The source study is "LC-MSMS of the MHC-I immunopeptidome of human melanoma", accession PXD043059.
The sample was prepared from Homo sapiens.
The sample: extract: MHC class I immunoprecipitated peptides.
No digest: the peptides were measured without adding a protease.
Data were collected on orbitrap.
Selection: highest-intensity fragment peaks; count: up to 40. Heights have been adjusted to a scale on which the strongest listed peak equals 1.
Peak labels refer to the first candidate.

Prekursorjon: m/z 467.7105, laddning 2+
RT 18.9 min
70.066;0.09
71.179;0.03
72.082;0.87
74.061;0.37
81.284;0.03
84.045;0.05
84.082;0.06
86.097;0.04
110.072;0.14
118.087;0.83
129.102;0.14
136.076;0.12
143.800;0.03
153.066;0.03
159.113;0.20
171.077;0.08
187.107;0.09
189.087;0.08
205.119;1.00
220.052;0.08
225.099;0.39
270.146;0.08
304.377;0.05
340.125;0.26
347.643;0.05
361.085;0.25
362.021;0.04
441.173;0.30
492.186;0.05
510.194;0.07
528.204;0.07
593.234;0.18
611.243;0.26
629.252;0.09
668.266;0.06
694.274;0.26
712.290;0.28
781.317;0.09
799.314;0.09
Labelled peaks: 118.087 = y1 +V; 205.119 = y2 +S; 225.099 = b2 +SH; 340.125 = b3 +D; 441.173 = b4 +T; 528.204 = b5 +S; 629.252 = b6 +T; 187.107 = y2-H2O; 510.194 = b5-H2O; 611.243 = b6-H2O; 712.290 = b7-H2O; 799.314 = b8-H2O; 171.077 = int TS-H2O; 189.087 = int TS; 72.082 = immonium V; 74.061 = immonium T; 110.072 = immonium H
Match: SHDTSTTSV
Estimated probability: 0.99
Mods: none | Elemental formula: C36H59N11O18 | Calculated monoisotopic mass: 933.4040 Da | Mass error: +2.7 ppm | Matched intensity: 72% | Backbone bonds with an ion: 7 of 8 | Protein's organism: Homo sapiens | Order taken from the database: S1-H2